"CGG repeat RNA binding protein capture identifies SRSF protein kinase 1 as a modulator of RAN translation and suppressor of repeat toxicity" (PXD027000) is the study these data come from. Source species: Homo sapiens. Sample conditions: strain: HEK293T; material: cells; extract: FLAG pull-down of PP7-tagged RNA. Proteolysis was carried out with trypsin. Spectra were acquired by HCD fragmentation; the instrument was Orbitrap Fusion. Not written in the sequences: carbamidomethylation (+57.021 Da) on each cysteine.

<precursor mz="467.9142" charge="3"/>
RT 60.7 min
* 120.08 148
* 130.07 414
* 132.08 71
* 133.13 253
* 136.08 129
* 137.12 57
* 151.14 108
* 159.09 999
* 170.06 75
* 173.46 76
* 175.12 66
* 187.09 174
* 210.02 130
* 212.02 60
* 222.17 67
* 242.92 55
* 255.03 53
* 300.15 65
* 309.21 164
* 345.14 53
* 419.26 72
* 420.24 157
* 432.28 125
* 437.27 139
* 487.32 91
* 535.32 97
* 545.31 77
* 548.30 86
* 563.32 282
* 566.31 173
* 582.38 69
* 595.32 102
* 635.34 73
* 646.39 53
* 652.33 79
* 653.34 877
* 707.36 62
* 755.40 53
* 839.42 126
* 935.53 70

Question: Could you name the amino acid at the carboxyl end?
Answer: K, that is, lysine.

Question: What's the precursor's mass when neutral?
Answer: 1400.721 Da, the result of (m/z minus 1.00728) times 3.

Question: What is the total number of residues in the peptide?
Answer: Peptide length = 12 residues.

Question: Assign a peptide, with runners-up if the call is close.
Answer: K[Label:2H(4)]LGEMWSEQSAK[Label:2H(4)] - 0.99

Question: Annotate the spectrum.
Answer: 159.09 W immonium, 653.34 y6, 563.32 b5, 133.13 y1-18, 566.31 y5, 309.21 y3, 420.24 y4-17, 437.27 y4, 839.42 y7, 432.28 b4, 151.14 y1, 535.32 a5, 548.30 y5-18, 545.31 b5-18, 635.34 y6-18, 419.26 y4-18, 222.17 y2, 300.15 internal LGE, 345.14 internal SEQ